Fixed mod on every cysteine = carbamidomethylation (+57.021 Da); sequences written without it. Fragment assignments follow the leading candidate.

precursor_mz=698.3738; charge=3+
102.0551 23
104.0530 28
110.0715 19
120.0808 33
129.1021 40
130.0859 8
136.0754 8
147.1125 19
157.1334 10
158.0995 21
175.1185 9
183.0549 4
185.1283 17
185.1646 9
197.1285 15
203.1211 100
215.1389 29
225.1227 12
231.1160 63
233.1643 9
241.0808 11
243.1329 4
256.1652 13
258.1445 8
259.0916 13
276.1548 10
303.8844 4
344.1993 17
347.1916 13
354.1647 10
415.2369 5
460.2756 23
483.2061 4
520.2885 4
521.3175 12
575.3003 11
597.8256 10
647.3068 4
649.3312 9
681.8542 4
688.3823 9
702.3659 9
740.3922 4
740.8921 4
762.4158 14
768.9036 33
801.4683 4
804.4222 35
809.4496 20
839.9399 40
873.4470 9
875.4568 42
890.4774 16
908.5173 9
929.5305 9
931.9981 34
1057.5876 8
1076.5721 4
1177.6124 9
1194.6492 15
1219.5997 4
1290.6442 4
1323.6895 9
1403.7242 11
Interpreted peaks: y1 +K at 147.1125 | y2 +Q(+0.98) at 276.1548 | y3 +A at 347.1916 | y4 +L at 460.2756 | y5 +D at 575.3003 | y6 +L at 688.3823 | y7 +L at 801.4683 | y8 +Q at 929.5305 | y9 +Q at 1057.5876 | y10 +H at 1194.6492 | y10++ at 597.8256 | y11 +E at 1323.6895 | y13++ +GV at 740.3922 | y14++ +G at 768.9036 | y15++ +A at 804.4222 | y16++ +A at 839.9399 | y17++ +A at 875.4568 | y18++ +L at 931.9981 | b2 +MV at 231.1160 | b3 +L at 344.1993 | b4 +A at 415.2369 | y1-H2O at 129.1021 | y1-NH3 at 130.0859 | y2-H2O at 258.1445 | y9-H2O++ at 520.2885 | y10-NH3 at 1177.6124 | a2 at 203.1211 | int LA-CO at 157.1334 | int LA at 185.1283 | int LAA at 256.1652 | imm. E at 102.0551 | imm. M at 104.0530 | imm. H at 110.0715 | y13++ isotope at 740.8921
Peptide: MVLAAAGGVEHQQLLDLAQ(+0.98)K [confident]
Elemental formula: C91H153N25O29S
Monoisotopic mass: 2092.0987 Da
Bonds covered: 17 of 19
Species: Homo sapiens
Measured neutral mass: 2092.100 Da
Order taken from the database: M1-V2, G8-V9

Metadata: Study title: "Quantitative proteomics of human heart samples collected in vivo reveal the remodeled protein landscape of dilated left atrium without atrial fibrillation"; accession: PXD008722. The analysed material came from Homo sapiens. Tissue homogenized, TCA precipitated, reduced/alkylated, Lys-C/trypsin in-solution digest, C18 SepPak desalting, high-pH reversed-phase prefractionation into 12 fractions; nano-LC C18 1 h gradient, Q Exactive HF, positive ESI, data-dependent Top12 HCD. Recorded for this sample: material: right atrium biopsy; clinical group: mitral valve regurgitation; fraction: 8. Proteins were proteolysed with trypsin. Dissociation method: HCD.